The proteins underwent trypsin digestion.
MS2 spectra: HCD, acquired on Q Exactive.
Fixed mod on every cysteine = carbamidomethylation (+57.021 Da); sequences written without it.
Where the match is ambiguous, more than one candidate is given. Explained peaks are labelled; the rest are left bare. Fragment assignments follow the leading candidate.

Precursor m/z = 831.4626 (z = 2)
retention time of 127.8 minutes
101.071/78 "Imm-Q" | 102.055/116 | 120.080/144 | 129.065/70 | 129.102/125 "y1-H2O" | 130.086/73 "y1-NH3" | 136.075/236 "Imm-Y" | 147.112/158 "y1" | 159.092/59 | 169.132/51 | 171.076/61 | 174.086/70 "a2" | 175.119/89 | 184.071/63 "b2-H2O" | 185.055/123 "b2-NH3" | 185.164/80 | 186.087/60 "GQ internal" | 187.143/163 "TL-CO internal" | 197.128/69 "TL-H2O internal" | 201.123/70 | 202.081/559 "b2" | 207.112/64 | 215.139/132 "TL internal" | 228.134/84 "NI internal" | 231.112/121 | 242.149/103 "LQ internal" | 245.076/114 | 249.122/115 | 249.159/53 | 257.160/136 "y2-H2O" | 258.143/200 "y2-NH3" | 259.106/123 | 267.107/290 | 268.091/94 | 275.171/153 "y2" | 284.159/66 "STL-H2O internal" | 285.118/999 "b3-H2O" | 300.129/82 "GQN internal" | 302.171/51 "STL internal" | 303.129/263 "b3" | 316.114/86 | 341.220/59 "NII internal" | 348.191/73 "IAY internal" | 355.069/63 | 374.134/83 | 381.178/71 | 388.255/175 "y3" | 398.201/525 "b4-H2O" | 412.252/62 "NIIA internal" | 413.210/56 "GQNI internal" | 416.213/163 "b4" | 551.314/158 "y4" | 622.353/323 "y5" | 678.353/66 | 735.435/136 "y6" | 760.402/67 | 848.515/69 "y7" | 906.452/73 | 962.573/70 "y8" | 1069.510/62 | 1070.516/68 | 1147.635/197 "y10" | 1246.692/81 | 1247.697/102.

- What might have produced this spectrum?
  {"NSTLVGQNIIAYLQK": "99%"}